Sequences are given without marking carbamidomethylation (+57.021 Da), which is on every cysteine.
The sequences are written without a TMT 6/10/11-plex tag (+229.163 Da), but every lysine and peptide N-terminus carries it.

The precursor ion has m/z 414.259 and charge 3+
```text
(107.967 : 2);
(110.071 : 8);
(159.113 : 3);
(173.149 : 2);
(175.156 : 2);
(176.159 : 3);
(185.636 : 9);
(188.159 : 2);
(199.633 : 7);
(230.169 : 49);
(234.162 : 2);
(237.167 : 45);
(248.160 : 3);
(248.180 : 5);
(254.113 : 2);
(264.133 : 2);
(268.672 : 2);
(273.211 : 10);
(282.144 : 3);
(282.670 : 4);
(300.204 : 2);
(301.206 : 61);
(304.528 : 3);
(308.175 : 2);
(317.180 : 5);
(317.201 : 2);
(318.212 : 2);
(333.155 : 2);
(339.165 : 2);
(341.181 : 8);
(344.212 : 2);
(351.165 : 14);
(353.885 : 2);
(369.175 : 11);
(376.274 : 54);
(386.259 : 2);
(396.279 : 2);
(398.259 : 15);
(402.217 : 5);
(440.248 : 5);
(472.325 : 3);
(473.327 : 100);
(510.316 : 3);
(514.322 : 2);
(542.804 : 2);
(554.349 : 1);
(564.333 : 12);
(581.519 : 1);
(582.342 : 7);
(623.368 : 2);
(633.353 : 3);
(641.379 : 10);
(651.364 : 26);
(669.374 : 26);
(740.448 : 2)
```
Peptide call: APPSSVPK (0.99)
Modified residues: only the fixed ones; Intensity explained: 77%; Cleavages seen: 6 of 7; Protein's organism: Mus musculus; Residues whose order the peaks leave open: P3-S4
Peak identities: 473.327 -> y(2), 301.206 -> b(1), 376.274 -> y(1), 230.169 -> intact tag, 237.167 -> y(2)(2+), 651.364 -> b(5)-H2O, 669.374 -> b(5), 398.259 -> b(2), 564.333 -> b(4)-H2O, 369.175 -> int PPSS, 641.379 -> a(5), 273.211 -> a(1), 582.342 -> b(4), 282.144 -> int PPS, 264.133 -> int PPS-H2O, 554.349 -> a(4)

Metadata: The sample originates from Mus musculus. Conditions of this sample: material: CD4+ T cell blasts; extract: streptavidin affinity purification; mixed: p110δ-AviTag vs control pull-down, unstimulated vs TCR-stimulated. The proteins had been digested by trypsin. MS2 spectra: HCD, acquired on Q Exactive Plus.